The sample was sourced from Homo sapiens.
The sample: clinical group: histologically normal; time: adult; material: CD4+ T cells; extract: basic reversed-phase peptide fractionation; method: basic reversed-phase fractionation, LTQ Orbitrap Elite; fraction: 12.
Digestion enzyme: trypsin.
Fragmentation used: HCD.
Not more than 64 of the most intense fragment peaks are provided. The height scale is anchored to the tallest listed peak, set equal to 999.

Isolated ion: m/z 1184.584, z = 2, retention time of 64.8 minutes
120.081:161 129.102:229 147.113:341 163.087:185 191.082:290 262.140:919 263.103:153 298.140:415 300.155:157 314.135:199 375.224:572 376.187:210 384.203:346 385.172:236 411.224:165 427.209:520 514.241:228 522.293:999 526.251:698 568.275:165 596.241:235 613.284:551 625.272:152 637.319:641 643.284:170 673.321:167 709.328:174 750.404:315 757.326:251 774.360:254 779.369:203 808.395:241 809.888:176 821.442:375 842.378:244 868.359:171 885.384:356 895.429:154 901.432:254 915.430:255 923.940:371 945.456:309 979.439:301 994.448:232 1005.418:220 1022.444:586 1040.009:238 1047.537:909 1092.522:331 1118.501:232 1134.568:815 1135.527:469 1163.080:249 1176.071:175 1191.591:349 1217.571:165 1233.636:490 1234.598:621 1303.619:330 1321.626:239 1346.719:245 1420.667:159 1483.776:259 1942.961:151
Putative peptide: (+43.01)-FVHSENQHLVSPEALDFLDK
Estimated probability: 99%
Other possibilities: n/a
Theoretical neutral mass: 2367.1495 Da
Share of listed intensity explained: 79%
Bond coverage: 18 of 19
Measured neutral mass: 2367.153 Da
Matched peaks: 120.081 imm. F | 129.102 y1-H2O | 147.113 y1 | 163.087 a1 | 191.082 b1 | 262.140 y2 | 263.103 internal DF | 298.140 internal PEA | 300.155 internal ALD | 314.135 internal SPE | 375.224 y3 | 376.187 internal LDF | 385.172 internal SPEA | 411.224 internal PEAL | 427.209 b3 | 514.241 b4 | 522.293 y4 | 526.251 internal PEALD | 625.272 b5-H2O | 637.319 y5 | 643.284 b5 | 673.321 internal PEALDF | 750.404 y6 | 757.326 b6 | 774.360 b13(2+) | 809.888 b14(2+) | 821.442 y7 | 868.359 b7-NH3 | 885.384 b7 | 915.430 b16-NH3(2+) | 923.940 b16(2+) | 994.448 a8 | 1005.418 b8-NH3 | 1022.444 b8 | 1040.009 y18(2+) | 1047.537 y9 | 1118.501 b9-NH3 | 1134.568 y10 | 1135.527 b9 | 1176.071 precursor-NH3(2+) | 1217.571 b10-NH3 | 1233.636 y11 | 1234.598 b10 | 1303.619 b11-H2O | 1321.626 b11 | 1346.719 y12 | 1483.776 y13